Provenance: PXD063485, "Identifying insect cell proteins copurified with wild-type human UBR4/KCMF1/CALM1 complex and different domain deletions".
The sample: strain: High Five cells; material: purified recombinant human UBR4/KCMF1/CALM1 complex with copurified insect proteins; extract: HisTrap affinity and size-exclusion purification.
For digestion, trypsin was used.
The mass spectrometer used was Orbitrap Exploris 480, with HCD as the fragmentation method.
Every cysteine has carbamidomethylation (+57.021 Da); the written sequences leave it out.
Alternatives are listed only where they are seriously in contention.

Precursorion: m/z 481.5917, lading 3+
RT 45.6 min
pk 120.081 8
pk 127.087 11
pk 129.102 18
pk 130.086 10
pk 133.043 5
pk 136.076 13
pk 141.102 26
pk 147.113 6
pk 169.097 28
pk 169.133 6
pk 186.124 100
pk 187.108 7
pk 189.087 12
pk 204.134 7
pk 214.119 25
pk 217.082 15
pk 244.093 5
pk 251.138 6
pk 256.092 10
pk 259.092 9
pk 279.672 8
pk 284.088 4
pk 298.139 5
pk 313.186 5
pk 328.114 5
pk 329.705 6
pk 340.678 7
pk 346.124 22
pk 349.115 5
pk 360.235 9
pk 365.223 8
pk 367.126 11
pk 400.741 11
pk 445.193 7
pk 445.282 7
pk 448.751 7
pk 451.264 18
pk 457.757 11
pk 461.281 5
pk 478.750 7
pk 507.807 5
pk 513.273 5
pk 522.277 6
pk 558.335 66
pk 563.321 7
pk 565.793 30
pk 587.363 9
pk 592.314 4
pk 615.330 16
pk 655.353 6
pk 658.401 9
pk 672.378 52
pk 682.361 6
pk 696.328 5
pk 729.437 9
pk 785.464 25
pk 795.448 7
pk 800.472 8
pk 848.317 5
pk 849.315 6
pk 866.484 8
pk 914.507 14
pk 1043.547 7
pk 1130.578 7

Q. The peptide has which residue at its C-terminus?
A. Lysine, written K.

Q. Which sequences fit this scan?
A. NVVSEELNPTRGK
Estimated confidence: secure, 99%

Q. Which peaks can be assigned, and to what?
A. 129.102 = y_1-H2O+, 130.086 = y_1-NH3+, 147.113 = y_1+, 186.124 = a_2+, 187.108 = y_2-NH3+, 189.087 = SE-CO internal, 204.134 = y_2+, 214.119 = b_2+, 217.082 = SE internal, 259.092 = EE internal, 279.672 = y_5++, 313.186 = b_3+, 328.114 = SEE-H2O internal, 346.124 = SEE internal, 360.235 = y_3+, 445.193 = VSEE internal, 448.751 = y_8-H2O++, 457.757 = y_8++, 461.281 = y_4+, 513.273 = y_9-H2O++, 522.277 = y_9++, 558.335 = y_5+, 565.793 = y_10++, 615.330 = y_11++, 655.353 = y_6-NH3+, 672.378 = y_6+, 785.464 = y_7+, 914.507 = y_8+, 1043.547 = y_9+, 1130.578 = y_10+

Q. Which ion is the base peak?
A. m/z 186.124, ion a_2+, the first 2 residues (NV), charge 1+, minus CO.

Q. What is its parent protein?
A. DnaJ homolog subfamily C member 10 (LOC113497229, A0A7E5VWJ3), residues 1234 to 1246.

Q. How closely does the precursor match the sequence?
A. The error is +0.5 ppm, given a calculated m/z of 481.5914.